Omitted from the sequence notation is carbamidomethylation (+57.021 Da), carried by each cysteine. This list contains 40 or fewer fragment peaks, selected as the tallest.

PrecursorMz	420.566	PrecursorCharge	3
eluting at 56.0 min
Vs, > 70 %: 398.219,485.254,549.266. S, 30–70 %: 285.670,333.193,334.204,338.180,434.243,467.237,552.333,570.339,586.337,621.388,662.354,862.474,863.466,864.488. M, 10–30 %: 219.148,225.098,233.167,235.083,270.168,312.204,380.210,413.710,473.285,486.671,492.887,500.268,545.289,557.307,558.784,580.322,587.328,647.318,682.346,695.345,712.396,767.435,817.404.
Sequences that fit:
  LFHSLIDTWK (firm, 99%)
Molecular formula: C61H90N14O15; Intensity explained: 44%; Bond coverage: 7 of 9; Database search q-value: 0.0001; Measured neutral mass: 1258.676 Da; Stretches of unproven order: L1-F2, W9-K10
Labelled peaks: 333.193 is y2, 434.243 is y3, 549.266 is y4, 662.354 is y5, 862.474 is y7, 500.268 is y8²⁺, 398.219 is b3, 485.254 is b4, 380.210 is b3-H2O, 467.237 is b4-H2O, 580.322 is b5-H2O, 233.167 is a2, 225.098 is internal-HS

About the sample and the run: Sample source (organism): Adineta vaga. The sample: material: whole animal soluble protein extract. The protease here was trypsin. MS used: timsTOF Pro.